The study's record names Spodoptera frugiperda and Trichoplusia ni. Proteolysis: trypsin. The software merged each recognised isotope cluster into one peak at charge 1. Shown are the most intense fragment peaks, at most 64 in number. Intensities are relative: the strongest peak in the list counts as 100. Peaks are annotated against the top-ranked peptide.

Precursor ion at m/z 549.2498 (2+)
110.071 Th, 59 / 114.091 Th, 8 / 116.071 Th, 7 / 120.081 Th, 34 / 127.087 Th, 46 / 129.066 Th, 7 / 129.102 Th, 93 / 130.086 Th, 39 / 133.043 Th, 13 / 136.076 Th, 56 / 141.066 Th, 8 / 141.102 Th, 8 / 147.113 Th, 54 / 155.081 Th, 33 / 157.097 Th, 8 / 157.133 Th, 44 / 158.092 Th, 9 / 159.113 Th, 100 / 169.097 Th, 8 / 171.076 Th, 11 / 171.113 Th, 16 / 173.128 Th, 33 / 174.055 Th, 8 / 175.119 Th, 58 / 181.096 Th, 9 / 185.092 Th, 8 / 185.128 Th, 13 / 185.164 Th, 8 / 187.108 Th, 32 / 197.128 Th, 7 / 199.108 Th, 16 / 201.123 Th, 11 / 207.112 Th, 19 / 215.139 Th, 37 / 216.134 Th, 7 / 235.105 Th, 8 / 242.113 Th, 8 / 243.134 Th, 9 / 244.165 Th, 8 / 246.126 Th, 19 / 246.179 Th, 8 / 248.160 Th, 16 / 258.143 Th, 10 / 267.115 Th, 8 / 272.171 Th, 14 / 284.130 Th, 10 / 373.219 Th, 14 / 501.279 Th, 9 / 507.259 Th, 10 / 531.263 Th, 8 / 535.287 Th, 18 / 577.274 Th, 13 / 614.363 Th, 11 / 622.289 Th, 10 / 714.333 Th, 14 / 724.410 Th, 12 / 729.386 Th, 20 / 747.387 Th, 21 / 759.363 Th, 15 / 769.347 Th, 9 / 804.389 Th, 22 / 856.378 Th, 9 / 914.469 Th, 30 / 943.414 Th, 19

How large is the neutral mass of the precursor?
(m/z − 1.00728) × 2 = 1096.485 Da.

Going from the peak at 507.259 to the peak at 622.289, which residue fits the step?
Subtraction gives 115.030, which matches the residue mass of aspartate (D) (115.027).

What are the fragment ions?
120.081: immonium F, 127.087: a2, 129.102: y1-H2O, 130.086: y1-NH3, 133.043: immonium C(cam), 147.113: y1, 155.081: b2, 242.113: b3, 246.179: y2, 507.259: y4, 622.289: y5, 769.347: y6, 856.378: y7, 943.414: y8

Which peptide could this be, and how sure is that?
- GPSSFDC[Carbamidomethyl]TVK (very strong)

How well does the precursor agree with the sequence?
theoretical_mz=549.2502; error=-0.8 ppm.

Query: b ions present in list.
b2 and b3.

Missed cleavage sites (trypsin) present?
No.

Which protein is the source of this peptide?
SFRICE_006854 (LOC118279440, A0A2H1W627, Spodoptera frugiperda), residues 301 to 310.